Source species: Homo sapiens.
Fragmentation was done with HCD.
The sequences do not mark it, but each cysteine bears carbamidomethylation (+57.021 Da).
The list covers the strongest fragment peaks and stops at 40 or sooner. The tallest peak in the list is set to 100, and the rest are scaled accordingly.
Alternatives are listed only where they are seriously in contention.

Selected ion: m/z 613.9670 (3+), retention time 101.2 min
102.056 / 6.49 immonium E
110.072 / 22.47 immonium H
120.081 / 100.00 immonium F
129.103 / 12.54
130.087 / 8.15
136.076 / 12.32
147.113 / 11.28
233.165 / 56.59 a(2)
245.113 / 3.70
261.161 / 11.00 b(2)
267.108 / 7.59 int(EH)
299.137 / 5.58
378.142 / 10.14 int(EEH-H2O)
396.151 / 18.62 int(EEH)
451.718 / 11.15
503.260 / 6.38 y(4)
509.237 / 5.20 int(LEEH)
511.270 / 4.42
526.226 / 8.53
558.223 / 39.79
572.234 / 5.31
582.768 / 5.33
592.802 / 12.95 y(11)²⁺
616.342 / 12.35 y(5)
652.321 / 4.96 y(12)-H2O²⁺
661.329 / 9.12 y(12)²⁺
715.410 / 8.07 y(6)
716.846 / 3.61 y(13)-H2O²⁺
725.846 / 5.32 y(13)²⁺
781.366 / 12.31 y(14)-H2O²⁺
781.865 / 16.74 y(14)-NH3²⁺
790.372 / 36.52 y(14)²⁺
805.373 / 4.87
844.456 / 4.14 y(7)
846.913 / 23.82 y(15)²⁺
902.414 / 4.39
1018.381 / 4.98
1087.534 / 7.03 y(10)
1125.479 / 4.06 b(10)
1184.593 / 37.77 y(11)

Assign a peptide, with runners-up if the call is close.
1. FLEEHPGGEEVLREQA: 0.99

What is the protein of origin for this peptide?
Cytochrome b5 (CYB5A, P00167), residues 40 to 55.